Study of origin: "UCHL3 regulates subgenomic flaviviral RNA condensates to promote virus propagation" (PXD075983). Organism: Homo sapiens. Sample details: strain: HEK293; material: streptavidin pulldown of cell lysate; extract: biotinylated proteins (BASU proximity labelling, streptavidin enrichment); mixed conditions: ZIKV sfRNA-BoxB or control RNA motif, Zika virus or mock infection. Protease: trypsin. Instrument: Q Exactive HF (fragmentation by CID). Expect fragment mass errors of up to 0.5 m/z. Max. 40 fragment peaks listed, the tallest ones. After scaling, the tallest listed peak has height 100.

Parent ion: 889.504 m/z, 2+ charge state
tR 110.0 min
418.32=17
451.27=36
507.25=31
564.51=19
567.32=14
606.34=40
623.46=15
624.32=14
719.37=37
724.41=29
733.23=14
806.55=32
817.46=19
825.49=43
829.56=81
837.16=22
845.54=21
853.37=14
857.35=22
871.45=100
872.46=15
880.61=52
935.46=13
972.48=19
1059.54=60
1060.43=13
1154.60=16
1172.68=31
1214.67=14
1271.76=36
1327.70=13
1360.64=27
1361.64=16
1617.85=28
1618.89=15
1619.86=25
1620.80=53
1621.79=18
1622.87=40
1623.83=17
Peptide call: [+304.2071]-SDVISFTC[+57.0215]LK[+304.2071]
Probability: 99%
Chemical formula: C67[13C]14H134N14[15N]4O23S
Intensity explained: 47%
Cleavages seen: 8 of 9
Protein: Activity-dependent neuroprotector homeobox protein 2 (ADNP2, Q6IQ32)
Position in protein: 150-159
Precursor neutral mass: 1776.993 Da
Order not shown by the fragments: S1-D2
Annotation: 1059.54 -> y6+, 880.61 -> parent-H2O++, 825.49 -> y4+, 606.34 -> b3+, 719.37 -> b4+, 1271.76 -> y8+, 451.27 -> y1+, 806.55 -> b5+, 1172.68 -> y7+, 507.25 -> b2+, 724.41 -> y3+, 972.48 -> y5+, 564.51 -> y2+, 1154.60 -> y7-H2O+, 1214.67 -> b8+, 1060.43 -> y6+ 13C, 1327.70 -> b9+, 935.46 -> b6-H2O+